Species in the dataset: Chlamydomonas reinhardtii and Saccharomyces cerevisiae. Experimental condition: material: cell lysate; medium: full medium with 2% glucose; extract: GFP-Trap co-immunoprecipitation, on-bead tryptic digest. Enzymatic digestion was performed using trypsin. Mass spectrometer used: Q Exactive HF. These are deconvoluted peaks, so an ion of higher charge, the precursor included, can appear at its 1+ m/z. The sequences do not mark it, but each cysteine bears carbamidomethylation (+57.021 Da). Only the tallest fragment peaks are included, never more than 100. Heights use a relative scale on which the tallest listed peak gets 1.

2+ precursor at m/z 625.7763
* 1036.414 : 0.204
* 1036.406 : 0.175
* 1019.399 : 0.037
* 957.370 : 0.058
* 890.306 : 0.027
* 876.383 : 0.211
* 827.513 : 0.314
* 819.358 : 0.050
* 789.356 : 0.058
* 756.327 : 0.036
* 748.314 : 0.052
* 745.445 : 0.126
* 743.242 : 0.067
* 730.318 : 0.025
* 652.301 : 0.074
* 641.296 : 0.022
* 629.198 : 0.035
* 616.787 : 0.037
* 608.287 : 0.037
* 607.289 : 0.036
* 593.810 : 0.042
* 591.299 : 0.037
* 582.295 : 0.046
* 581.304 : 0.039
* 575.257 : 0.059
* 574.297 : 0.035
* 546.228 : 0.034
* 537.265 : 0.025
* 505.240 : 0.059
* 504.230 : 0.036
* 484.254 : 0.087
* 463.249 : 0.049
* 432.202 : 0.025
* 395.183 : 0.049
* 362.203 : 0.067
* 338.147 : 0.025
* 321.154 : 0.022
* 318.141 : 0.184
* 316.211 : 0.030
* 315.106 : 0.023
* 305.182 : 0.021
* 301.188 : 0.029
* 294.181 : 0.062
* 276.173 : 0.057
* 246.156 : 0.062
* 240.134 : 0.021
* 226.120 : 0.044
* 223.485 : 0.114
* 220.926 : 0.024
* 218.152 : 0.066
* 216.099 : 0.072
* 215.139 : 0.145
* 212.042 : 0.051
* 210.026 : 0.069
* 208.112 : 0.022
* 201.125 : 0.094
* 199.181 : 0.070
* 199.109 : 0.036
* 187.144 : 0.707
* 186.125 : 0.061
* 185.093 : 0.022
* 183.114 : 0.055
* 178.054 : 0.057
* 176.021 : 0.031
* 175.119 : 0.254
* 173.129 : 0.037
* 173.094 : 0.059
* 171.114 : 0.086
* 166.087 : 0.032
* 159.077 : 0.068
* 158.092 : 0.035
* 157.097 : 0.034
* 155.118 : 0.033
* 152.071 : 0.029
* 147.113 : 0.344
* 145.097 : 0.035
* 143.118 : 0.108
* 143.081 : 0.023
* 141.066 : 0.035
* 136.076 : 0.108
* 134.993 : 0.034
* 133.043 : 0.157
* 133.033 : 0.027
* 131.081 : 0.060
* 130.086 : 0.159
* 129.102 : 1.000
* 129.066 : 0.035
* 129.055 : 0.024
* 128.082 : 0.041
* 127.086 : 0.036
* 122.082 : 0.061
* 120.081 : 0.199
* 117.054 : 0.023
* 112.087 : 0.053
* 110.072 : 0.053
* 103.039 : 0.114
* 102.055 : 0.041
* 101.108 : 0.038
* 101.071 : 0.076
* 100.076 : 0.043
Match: TLCSHDENFK 0.99
Modifications: only the fixed ones
Chemical formula: C52H79N15O19S
Theoretical neutral mass: 1249.5397 Da
Error: -1.3 ppm
Explained intensity: 48%
Protein: Phenylalanine--tRNA ligase beta subunit (FRS1, P15624)
Residues: 409-418
Organism: Saccharomyces cerevisiae
Neutral mass: 1249.538 Da
Peptide ends: one end was not made by the enzyme
Residues the ladder does not order: E7-N8
Fragment assignments: 129.102 is y1-H2O; 187.144 is a2; 147.113 is y1; 876.383 is y7; 1036.414 is y8; 120.081 is immonium F; 318.141 is y5-NH3++; 130.086 is y1-NH3; 133.043 is immonium C(cam); 215.139 is b2; 652.301 is y5; 294.181 is y2; 575.257 is y9++; 957.370 is b8; 789.356 is y6; 276.173 is y2-H2O; 110.072 is immonium H; 395.183 is y6++; 102.055 is immonium E; 101.108 is immonium K; 1019.399 is y8-NH3; 537.265 is y4